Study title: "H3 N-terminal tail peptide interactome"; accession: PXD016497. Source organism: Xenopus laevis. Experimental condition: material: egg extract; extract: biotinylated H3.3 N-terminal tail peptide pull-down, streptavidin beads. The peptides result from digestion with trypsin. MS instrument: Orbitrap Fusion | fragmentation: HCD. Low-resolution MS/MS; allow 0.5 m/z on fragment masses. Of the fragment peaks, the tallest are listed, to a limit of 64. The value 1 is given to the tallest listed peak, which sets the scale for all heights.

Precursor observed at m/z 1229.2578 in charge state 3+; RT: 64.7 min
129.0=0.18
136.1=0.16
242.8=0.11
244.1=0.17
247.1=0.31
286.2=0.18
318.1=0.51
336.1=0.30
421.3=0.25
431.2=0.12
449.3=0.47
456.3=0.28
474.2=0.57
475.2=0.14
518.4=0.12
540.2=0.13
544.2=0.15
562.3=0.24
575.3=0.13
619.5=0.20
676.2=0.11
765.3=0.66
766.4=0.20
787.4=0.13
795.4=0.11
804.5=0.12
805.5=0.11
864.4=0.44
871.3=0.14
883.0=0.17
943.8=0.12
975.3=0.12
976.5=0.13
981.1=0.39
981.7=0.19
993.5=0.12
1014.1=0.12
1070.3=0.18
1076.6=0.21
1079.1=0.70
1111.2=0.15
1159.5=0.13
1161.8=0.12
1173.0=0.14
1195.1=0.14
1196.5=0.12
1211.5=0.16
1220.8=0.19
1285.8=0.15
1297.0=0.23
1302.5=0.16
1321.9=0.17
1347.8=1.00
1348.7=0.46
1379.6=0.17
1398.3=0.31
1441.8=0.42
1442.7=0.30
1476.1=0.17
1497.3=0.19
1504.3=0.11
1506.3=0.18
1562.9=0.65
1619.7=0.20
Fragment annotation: y4 (474.2), y7 +PGH (765.3), y8 +V (864.4), y10 +PD (1076.6), y16 2+ (883.0), y18 2+ +PV (981.1), y20 2+ +PV (1079.1), y24 2+ (1347.8), y25 2+ +T (1398.3), y26 2+ +S (1441.8), y28 2+ +NQ (1562.9), y29 2+ +L (1619.7), b3 +YTA (336.1), b4 +L (449.3), b5 +L (562.3), b7 +NQ (804.5), y1-H2O (129.0), y4-H2O (456.3), b2-H2O (247.1), b3-H2O (318.1), b4-H2O (431.2), b7-NH3 (787.4), a4 (421.3), imm. Y (136.1), y4 M+1 (475.2), y7 M+1 (766.4)
Suggested sequence: YTALLNQSTPYNYPVPVRDDGNMPDVPGHPTEK [highly likely]
Modifications: none; Precursor error: -0.1 ppm; Share of listed intensity explained: 60%; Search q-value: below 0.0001